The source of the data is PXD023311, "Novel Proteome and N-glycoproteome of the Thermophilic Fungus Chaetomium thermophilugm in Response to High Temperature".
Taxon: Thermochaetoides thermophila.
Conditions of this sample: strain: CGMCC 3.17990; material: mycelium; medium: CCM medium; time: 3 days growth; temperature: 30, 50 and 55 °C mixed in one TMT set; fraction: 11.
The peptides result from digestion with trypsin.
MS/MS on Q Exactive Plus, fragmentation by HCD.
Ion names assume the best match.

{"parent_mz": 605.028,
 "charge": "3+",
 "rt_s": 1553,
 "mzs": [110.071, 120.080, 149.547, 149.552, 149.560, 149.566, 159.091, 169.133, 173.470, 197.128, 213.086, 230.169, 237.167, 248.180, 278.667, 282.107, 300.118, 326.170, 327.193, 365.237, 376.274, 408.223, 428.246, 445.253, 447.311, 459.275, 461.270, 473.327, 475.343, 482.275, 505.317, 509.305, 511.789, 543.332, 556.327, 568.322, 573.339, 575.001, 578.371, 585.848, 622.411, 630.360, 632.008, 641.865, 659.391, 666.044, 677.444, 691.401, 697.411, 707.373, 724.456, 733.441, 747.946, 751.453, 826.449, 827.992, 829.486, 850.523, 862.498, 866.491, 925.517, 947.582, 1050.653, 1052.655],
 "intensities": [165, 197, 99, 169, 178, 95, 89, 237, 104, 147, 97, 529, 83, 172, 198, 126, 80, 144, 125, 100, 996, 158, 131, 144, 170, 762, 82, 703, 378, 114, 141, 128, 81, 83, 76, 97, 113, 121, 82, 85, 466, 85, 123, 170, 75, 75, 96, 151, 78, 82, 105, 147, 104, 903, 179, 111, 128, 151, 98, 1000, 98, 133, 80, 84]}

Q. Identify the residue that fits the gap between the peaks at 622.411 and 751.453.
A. With a residue mass of 129.043, glutamate (E) matches the gap of 129.042.

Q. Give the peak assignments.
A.
y1+: 376.274
y2+: 475.343
y3+: 622.411
y4+: 751.453
y5+: 850.523
y6+: 947.582
b2+: 459.275
b3+: 556.327
b6+: 866.491
y4-H2O+: 733.441
internal PV-CO: 169.133
internal PV: 197.128
internal PVE: 326.170
internal PPVN: 408.223
imm(F): 120.080
intact tag: 230.169

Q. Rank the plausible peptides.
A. (+229.16)-TQPPVNPVEFVK(+229.16) (0.90)

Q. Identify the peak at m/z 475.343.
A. The peak at m/z 475.343 is assigned to y2+, which represents the last 2 residues (VK), charge 1+.

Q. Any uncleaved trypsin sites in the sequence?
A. Zero missed sites.

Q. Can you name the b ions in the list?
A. b2, b3 and b6.

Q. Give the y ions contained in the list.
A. y1, y2, y3, y4, y5 and y6.